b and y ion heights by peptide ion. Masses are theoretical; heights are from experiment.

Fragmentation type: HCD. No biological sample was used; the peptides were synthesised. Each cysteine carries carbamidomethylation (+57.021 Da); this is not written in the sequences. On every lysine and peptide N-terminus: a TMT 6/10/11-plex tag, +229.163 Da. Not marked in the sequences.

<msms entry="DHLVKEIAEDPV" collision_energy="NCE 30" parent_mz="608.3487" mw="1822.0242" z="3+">
<mass_to_charge>215.139 241.632 298.174 330.166 345.197 347.708 482.256 526.337 590.858 595.340 647.400 682.919 694.409 747.440 804.953</mass_to_charge>
<rel_int>72 2 5 9 8 3 8 8 25 5 23 19 2 24 100</rel_int>
<ion>"y2" "b2++" "b3++" "y3" "b1" "b4++" "b2" "b5++" "b6++" "b3" "b7++" "b8++" "b4" "b9++" "b10++"</ion>
</msms>

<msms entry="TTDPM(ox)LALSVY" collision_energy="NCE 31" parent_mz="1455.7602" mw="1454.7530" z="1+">
<mass_to_charge>331.218 432.266 547.292 644.345 791.381 904.465 909.475 975.502 1088.586 1175.618 1274.686</mass_to_charge>
<rel_int>4 4 100 3 7 10 2 17 10 7 3</rel_int>
<ion>"b1" "b2" "b3" "b4" "b5" "b6" "y8" "b7" "b8" "b9" "b10"</ion>
</msms>

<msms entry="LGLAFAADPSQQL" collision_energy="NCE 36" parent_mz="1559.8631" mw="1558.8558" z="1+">
<mass_to_charge>260.160 343.254 388.219 400.276 513.360 572.304 584.397 731.465 802.502 873.540 988.567 1172.651 1300.710</mass_to_charge>
<rel_int>3 29 1 52 81 7 100 68 49 18 69 2 1</rel_int>
<ion>"y2" "b1" "y3" "b2" "b3" "y5" "b4" "b5" "b6" "b7" "b8" "b10" "b11"</ion>
</msms>

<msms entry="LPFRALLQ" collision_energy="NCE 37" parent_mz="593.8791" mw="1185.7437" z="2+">
<mass_to_charge>147.076 260.160 343.254 372.242 407.760 422.756 440.307 464.303 520.845 587.375 600.383 743.477 747.451 844.504 927.598 1040.682</mass_to_charge>
<rel_int>31 17 85 18 9 1 2 22 28 7 3 1 2 100 4 3</rel_int>
<ion>"y1" "y2" "b1" "b4++" "b5++" "y7++" "b2" "b6++" "b7++" "b3" "y5" "b4" "y6" "y7" "b6" "b7"</ion>
</msms>

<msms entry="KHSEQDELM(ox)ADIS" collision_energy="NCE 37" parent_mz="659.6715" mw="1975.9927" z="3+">
<mass_to_charge>219.134 294.218 362.747 406.263 470.784 534.814 587.428 592.327 656.849 713.391 724.487 786.908 822.427 879.940</mass_to_charge>
<rel_int>4 1 4 2 9 8 4 61 100 44 1 8 1 8</rel_int>
<ion>"y2" "b1++" "b2++" "b3++" "b4++" "b5++" "b1" "b6++" "b7++" "b8++" "b2" "b9++" "b10++" "b11++"</ion>
</msms>

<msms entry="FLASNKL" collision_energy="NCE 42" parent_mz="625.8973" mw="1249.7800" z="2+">
<mass_to_charge>377.239 489.360 490.323 560.350 561.360 603.403 648.392 690.435 761.472 874.556</mass_to_charge>
<rel_int>100 22 58 7 41 17 22 28 33 20</rel_int>
<ion>"b1" "y2" "b2" "b6++" "b3" "y3" "b4" "y4" "y5" "y6"</ion>
</msms>

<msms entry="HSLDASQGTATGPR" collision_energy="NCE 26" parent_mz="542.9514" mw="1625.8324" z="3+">
<mass_to_charge>175.119 227.634 272.172 284.176 301.666 329.193 341.690 367.229 377.208 394.206 420.724 430.241 437.723 454.261 484.754 501.278 513.264 563.788 567.345 599.307 602.326 649.831 659.347 682.372 753.409 787.406 840.441 874.438 945.475 968.500 1025.521 1060.502</mass_to_charge>
<rel_int>1 2 3 4 1 14 66 5 60 7 31 24 5 7 22 24 21 6 9 2 23 3 100 22 26 27 20 15 4 3 2 5</rel_int>
<ion>"y1" "b2++" "y2" "b3++" "y6++" "y3" "b4++" "b1" "b5++" "y8++" "b6++" "y4" "y9++" "b2" "b7++" "y5" "b8++" "b9++" "b3" "b10++" "y6" "b11++" "y7" "b4" "b5" "y8" "b6" "y9" "y10" "b7" "b8" "y11"</ion>
</msms>

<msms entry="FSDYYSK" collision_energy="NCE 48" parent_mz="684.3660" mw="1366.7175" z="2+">
<mass_to_charge>376.276 377.239 463.308 464.271 579.298 626.371 742.361 789.434 905.424 991.493 992.456</mass_to_charge>
<rel_int>22 26 24 12 100 11 12 9 4 2 2</rel_int>
<ion>"y1" "b1" "y2" "b2" "b3" "y3" "b4" "y4" "b5" "y6" "b6"</ion>
</msms>

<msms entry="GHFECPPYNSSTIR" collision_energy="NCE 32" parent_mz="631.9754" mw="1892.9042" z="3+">
<mass_to_charge>175.119 286.163 287.192 350.684 424.251 430.700 469.241 476.283 479.226 517.767 563.315 571.319 597.782 677.358 700.362 840.421 860.392 937.474 1034.526 1194.557</mass_to_charge>
<rel_int>18 11 2 40 44 56 20 4 9 100 11 18 4 24 38 22 40 73 60 9</rel_int>
<ion>"y1" "b3++" "b1" "b4++" "b2" "b5++" "y8++" "y4" "b6++" "y9++" "y5" "b3" "y10++" "y6" "b4" "y7" "b5" "y8" "y9" "y10"</ion>
</msms>

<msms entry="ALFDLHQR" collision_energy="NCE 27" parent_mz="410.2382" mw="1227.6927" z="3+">
<mass_to_charge>175.119 220.622 277.164 301.207 303.178 334.677 408.212 414.291 440.236 463.768 464.754 527.798 553.320 561.360 668.347 676.387 789.471 815.416</mass_to_charge>
<rel_int>10 59 85 11 41 6 3 39 57 3 2 1 11 16 13 100 16 2</rel_int>
<ion>"y1" "y3++" "y4++" "b1" "y2" "y5++" "y6++" "b2" "y3" "b6++" "y7++" "b7++" "y4" "b3" "y5" "b4" "b5" "y6"</ion>
</msms>

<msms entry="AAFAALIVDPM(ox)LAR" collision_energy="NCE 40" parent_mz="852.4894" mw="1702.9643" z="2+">
<mass_to_charge>175.119 246.156 301.207 359.240 372.244 519.313 522.299 590.350 603.328 661.387 774.471 887.555 986.624 1101.651</mass_to_charge>
<rel_int>40 7 70 10 77 63 23 70 33 100 73 23 7 20</rel_int>
<ion>"y1" "y2" "b1" "y3" "b2" "b3" "y9++" "b4" "y5" "b5" "b6" "b7" "b8" "b9"</ion>
</msms>

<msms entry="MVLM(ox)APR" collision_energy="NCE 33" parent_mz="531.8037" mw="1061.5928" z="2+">
<mass_to_charge>175.119 272.172 343.209 361.211 460.279 573.363 603.328 702.397 720.399 791.436</mass_to_charge>
<rel_int>54 37 24 100 67 78 20 28 59 61</rel_int>
<ion>"y1" "y2" "y3" "b1" "b2" "b3" "y5" "y6" "b4" "b5"</ion>
</msms>

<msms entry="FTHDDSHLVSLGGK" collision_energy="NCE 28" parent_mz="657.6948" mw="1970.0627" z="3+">
<mass_to_charge>376.276 423.203 433.297 466.719 478.286 490.319 520.327 535.249 563.843 591.791 603.403 615.345 621.356 641.325 684.841 690.435 730.372 741.383 769.894 789.503 798.404 845.399 902.587 932.431 1069.490</mass_to_charge>
<rel_int>6 3 18 3 2 80 3 100 8 92 27 2 2 65 23 86 6 6 8 55 3 17 14 9 3</rel_int>
<ion>"y1" "b5++" "y2" "b6++" "b2" "y3" "y8++" "b7++" "y9++" "b8++" "y4" "b3" "y10++" "b9++" "b10++" "y5" "b4" "b11++" "b12++" "y6" "b13++" "b5" "y7" "b6" "b7"</ion>
</msms>